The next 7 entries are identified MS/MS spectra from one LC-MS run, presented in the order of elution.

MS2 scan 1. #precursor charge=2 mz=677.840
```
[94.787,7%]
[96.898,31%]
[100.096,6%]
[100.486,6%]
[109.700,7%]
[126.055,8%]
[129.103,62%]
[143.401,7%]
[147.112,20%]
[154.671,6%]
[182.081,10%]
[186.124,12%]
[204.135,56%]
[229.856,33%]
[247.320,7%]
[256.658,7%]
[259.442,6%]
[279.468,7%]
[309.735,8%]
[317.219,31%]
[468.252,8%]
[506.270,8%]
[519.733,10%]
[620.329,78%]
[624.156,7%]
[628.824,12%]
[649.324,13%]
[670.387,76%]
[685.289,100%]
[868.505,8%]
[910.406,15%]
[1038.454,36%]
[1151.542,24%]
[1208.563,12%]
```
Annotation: 147.112: y1, 204.135: y2, 317.219: y3, 670.387: y7, 620.329: y13++, 685.289: b7, 910.406: b9, 1038.454: b11, 519.733: b11++, 1151.542: b12, 1208.563: b13, 129.103: y1-H2O, 186.124: y2-H2O
Candidates:
1) DGSPRGDPQGALGK | 90%
Matched intensity: 71% | Protein: Epiplakin (Eppk1, Q8R0W0)

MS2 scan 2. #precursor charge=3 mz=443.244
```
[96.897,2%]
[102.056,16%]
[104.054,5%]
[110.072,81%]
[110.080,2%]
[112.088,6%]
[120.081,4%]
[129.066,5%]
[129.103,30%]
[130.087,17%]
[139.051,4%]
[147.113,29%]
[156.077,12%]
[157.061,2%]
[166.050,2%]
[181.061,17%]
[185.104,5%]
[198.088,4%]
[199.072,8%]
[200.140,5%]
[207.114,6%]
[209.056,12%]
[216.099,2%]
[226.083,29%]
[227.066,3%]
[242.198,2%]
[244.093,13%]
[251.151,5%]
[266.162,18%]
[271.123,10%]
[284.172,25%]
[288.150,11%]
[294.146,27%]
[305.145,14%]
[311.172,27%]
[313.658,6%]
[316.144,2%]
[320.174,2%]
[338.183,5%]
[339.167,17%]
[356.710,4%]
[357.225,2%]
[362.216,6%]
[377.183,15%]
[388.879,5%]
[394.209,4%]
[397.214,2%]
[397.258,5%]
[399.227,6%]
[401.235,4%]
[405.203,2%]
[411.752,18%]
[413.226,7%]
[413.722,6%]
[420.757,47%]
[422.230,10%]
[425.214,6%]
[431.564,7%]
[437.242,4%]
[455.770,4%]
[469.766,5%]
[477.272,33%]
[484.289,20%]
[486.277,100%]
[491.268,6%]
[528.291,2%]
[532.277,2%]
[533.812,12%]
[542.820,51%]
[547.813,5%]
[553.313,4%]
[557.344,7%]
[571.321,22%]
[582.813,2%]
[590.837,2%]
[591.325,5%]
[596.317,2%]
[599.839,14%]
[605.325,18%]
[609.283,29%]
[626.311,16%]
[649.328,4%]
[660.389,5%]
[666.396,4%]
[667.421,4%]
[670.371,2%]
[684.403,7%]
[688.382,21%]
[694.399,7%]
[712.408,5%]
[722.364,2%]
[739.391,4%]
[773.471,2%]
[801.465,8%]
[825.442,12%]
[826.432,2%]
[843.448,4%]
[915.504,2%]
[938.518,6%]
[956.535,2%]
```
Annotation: 147.113: y1, 284.172: y2, 397.258: y3, 484.289: y4, 571.321: y5, 684.403: y6, 420.757: y7++, 486.277: y8++, 542.820: y9++, 362.216: y9+++, 599.839: y10++, 244.093: b2, 129.103: y1-H2O, 130.087: y1-NH3, 266.162: y2-H2O, 553.313: y5-H2O, 666.396: y6-H2O, 411.752: y7-H2O++, 477.272: y8-H2O++, 533.812: y9-H2O++, 590.837: y10-H2O++, 591.325: y10-NH3++, 226.083: b2-H2O, 227.066: b2-NH3, 339.167: b3-H2O, 626.311: b5-H2O, 313.658: b5-H2O++, 739.391: b6-H2O, 826.432: b7-H2O, 102.056: a1, 216.099: a2, 437.242: prec-H2O+++, 251.151: internal-LH, 288.150: internal-MR, 320.174: internal-SLH-H2O, 338.183: internal-SLH, 357.225: internal-RLS, 401.235: internal-IMR, 425.214: internal-SSLH, 104.054: imm. M, 110.072: imm. H, 112.088: imm. R-NH3
Candidates:
1) ENIMRLSSLHK | 99%
Matched intensity: 64%

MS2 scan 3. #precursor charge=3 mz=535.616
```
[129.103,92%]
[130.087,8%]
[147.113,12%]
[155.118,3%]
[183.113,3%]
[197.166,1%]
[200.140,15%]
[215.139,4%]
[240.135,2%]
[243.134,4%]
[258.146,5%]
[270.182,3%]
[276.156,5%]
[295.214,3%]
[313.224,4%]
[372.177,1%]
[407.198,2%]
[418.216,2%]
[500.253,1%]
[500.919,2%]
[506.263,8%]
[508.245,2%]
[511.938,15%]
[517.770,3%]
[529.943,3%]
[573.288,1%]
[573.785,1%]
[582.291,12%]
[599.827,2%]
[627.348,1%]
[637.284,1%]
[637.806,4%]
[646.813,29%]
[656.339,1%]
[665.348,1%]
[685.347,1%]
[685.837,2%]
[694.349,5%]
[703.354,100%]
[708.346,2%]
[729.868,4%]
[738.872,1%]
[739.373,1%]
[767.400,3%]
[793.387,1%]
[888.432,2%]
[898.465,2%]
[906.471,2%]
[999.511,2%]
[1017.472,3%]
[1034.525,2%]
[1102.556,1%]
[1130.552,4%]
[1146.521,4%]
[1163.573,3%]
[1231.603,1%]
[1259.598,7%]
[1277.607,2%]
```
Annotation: 147.113: y1, 276.156: y2, 407.198: y3, 508.245: y4, 637.284: y5, 793.387: y6, 906.471: y7, 1034.525: y8, 517.770: y8++, 1163.573: y9, 582.291: y9++, 646.813: y10++, 703.354: y11++, 767.400: y12++, 511.938: y12+++, 200.140: b2, 313.224: b3, 599.827: b10++, 665.348: b11++, 729.868: b12++, 129.103: y1-H2O, 130.087: y1-NH3, 258.146: y2-H2O, 573.288: y9-H2O++, 637.806: y10-H2O++, 694.349: y11-H2O++, 183.113: b2-NH3, 295.214: b3-H2O, 656.339: b11-H2O++, 529.943: prec-NH3+++, 215.139: internal-LE-CO, 243.134: internal-LE, 372.177: internal-LEE, 573.785: y9-H2O++ M+1
Candidates:
1) AKLEEQLRETMEK | 99%
Matched intensity: 86% | Protein: GrpE protein homolog 1, mitochondrial (Grpel1, Q99LP6)

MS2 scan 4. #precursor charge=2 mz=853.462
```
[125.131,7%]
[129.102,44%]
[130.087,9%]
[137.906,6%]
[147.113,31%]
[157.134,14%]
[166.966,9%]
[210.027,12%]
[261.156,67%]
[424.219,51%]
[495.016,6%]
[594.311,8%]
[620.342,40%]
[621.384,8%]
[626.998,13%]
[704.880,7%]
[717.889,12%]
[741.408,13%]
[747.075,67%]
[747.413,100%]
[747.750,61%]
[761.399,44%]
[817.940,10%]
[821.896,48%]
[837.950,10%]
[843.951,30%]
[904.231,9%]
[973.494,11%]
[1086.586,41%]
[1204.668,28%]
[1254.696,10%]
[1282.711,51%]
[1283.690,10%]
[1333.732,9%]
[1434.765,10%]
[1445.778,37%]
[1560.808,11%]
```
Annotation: 147.113: y1, 261.156: y2, 424.219: y3, 620.342: y5, 1204.668: y10, 1333.732: y11, 1434.765: y12, 717.889: y12++, 761.399: y13++, 817.940: y14++, 973.494: b9, 1086.586: b10, 1282.711: b12, 1445.778: b13, 129.102: y1-H2O, 130.087: y1-NH3, 157.134: a2
Candidates:
1) ALSTESVERLPVYNK | 99%
Matched intensity: 53% | Protein: [Pyruvate dehydrogenase (acetyl-transferring)] kinase isozyme 1, mitochondrial (Pdk1, Q8BFP9)

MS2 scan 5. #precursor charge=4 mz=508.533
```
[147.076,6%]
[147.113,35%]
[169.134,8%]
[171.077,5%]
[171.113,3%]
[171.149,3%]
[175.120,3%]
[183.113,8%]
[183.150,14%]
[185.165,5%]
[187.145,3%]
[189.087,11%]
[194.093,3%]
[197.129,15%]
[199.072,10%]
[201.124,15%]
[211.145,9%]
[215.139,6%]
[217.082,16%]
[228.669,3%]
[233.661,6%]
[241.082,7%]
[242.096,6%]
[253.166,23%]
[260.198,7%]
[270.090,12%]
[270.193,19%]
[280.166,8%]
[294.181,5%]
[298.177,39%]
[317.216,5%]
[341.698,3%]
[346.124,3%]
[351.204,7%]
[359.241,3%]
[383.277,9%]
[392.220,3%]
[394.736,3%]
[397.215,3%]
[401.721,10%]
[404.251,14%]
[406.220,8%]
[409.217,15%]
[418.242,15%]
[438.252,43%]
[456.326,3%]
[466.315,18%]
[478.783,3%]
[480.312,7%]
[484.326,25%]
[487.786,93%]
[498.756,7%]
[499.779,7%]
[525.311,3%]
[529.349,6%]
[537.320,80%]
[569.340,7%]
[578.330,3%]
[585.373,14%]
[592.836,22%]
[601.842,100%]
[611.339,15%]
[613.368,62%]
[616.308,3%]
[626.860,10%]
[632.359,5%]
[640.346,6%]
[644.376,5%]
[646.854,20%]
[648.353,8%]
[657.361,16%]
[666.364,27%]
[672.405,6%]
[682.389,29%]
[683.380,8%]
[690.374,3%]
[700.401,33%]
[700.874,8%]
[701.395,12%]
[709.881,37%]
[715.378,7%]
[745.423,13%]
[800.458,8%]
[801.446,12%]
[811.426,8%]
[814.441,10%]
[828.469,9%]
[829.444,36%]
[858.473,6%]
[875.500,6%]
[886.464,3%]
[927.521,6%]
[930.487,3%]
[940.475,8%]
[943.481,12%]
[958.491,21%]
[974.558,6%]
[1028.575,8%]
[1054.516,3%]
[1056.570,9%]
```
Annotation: 147.113: y1, 260.198: y2, 317.216: y3, 404.251: y4, 632.359: y6, 394.736: y7++, 875.500: y8, 438.252: y8++, 974.558: y9, 487.786: y9++, 537.320: y10++, 601.842: y11++, 666.364: y12++, 709.881: y13++, 270.193: b2, 383.277: b3, 484.326: b4, 613.368: b5, 700.401: b6, 829.444: b7, 958.491: b8, 814.441: b14++, 886.464: b16++, 858.473: y8-NH3, 478.783: y9-H2O++, 592.836: y11-H2O++, 657.361: y12-H2O++, 700.874: y13-H2O++, 253.166: b2-NH3, 466.315: b4-H2O, 233.661: b4-H2O++, 682.389: b6-H2O, 683.380: b6-NH3, 341.698: b6-H2O++, 811.426: b7-H2O, 406.220: b7-H2O++, 940.475: b8-H2O, 585.373: a5, 672.405: a6, 801.446: a7, 930.487: a8, 171.113: internal-GI, 187.145: internal-IT-CO, 189.087: internal-ES-CO, 197.129: internal-IT-H2O, 199.072: internal-ES-H2O, 215.139: internal-IT, 217.082: internal-ES, 346.124: internal-ESE
Candidates:
1) LRITESEEVVSREVSGIK | 99%
Matched intensity: 69% | Protein: Prelamin-A/C (Lmna, P48678)

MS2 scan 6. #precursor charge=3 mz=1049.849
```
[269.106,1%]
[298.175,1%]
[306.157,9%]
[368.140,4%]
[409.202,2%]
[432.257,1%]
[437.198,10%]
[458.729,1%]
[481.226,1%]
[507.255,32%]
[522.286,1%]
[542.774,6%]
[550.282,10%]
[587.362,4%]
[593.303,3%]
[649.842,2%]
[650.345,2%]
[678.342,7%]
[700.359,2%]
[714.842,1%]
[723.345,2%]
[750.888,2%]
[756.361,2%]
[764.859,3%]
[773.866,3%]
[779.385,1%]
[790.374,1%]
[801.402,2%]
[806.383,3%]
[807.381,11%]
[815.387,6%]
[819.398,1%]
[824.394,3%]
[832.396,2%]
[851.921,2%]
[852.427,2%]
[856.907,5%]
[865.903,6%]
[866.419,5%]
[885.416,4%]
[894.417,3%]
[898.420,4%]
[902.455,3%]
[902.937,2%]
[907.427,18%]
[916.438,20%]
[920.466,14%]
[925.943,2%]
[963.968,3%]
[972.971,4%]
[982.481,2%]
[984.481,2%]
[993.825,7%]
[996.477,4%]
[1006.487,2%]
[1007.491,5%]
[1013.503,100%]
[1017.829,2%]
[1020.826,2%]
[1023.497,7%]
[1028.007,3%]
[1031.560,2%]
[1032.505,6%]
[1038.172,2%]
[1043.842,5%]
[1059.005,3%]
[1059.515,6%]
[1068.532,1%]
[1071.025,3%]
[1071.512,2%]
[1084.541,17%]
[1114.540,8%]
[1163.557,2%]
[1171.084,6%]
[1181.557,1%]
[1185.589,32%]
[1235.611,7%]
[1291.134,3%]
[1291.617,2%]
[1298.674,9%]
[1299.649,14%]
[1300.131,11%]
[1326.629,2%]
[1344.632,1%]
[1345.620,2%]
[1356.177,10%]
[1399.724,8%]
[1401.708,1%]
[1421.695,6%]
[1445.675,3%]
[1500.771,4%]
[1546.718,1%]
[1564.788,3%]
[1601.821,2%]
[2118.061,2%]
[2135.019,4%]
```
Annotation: 432.257: y3, 819.398: y7, 458.729: y8++, 1013.503: y9, 507.255: y9++, 1084.541: y10, 542.774: y10++, 1185.589: y11, 593.303: y11++, 1298.674: y12, 649.842: y12++, 1399.724: y13, 700.359: y13++, 1500.771: y14, 750.888: y14++, 1601.821: y15, 902.455: y17++, 1071.025: y20++, 1114.540: y21++, 1171.084: y22++, 1235.611: y23++, 1356.177: y25++, 1421.695: y26++, 993.825: y27+++, 306.157: b3, 437.198: b4, 550.282: b5, 678.342: b6, 807.381: b7, 920.466: b8, 1007.491: b9, 1181.557: b11, 1344.632: b12, 1445.675: b13, 723.345: b13++, 1546.718: b14, 773.866: b14++, 824.394: b15++, 1032.505: b19++, 996.477: y9-NH3, 1163.557: b11-H2O, 1326.629: b12-H2O, 764.859: b14-H2O++, 815.387: b15-H2O++, 865.903: b16-H2O++, 972.971: b18-H2O++, 1023.497: b19-H2O++, 1059.515: b20-NH3++, 409.202: a4, 522.286: a5, 650.345: a6, 779.385: a7, 1043.842: prec-H2O+++, 269.106: internal-HM
Candidates:
1) PAHMLQEISSSYTTTTTITAPPSGNEREK | 99%
Matched intensity: 72% | Protein: Acyl-CoA desaturase 1 (Scd1, P13516)

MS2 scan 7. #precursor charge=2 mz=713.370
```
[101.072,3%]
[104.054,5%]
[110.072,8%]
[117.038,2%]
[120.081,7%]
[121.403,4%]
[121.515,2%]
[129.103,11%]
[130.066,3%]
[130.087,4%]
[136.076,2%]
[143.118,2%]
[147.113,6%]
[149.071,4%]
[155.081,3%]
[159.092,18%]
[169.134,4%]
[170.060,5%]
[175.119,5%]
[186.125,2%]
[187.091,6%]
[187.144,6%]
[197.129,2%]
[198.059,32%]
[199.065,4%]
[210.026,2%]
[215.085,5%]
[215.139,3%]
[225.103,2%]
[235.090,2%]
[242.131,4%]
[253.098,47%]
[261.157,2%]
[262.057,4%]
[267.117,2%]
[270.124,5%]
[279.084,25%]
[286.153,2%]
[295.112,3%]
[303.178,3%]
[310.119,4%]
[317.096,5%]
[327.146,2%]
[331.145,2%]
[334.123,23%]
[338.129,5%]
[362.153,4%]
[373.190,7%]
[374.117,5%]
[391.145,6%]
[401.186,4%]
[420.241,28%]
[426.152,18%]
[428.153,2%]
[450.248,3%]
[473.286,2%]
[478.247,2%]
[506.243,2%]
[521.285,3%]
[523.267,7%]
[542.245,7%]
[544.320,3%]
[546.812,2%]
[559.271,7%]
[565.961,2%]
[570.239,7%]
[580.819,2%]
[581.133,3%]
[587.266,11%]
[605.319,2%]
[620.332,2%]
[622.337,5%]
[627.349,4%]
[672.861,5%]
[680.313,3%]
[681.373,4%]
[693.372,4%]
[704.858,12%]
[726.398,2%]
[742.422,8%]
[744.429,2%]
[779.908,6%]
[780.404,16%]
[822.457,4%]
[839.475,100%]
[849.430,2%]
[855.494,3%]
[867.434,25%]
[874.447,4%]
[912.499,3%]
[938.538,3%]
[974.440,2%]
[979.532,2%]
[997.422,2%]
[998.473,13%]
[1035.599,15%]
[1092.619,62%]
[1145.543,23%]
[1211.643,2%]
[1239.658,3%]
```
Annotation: 473.286: y4, 544.320: y5, 742.422: y7, 839.475: y8, 420.241: y8++, 938.538: y9, 1035.599: y10, 1092.619: y11, 546.812: y11++, 1239.658: y12, 620.332: y12++, 334.123: b2, 391.145: b3, 587.266: b5, 270.124: b2-CH4SO, 327.146: b3-CH4SO, 523.267: b5-CH4SO, 559.271: a5, 681.373: prec-CH4SO++, 704.858: prec-NH3++, 401.186: internal-M(ox)GPV, 104.054: imm. M, 159.092: imm. W
Candidates:
1) WM(ox)GPVPPTANARL | 99%
Matched intensity: 43% | Protein: Glutathione S-transferase kappa 1 (Gstk1, Q9DCM2)
Probably co-isolated: M(ox)MFMSSATAFQR [z=2] - 175.119: y1, 279.084: b2, 303.178: y2, 426.152: b3, 450.248: y3, 521.285: y4, 693.372: y6, 780.404: y7, 867.434: y8, 998.473: y9, 1145.543: y10

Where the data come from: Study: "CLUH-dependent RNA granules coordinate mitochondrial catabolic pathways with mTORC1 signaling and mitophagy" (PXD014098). Taxonomy: Mus musculus. Sample details: material: primary hepatocytes; genotype: liver-specific Cluh knockout. Digestion: trypsin. The instrument was Q Exactive, and the fragmentation method was HCD.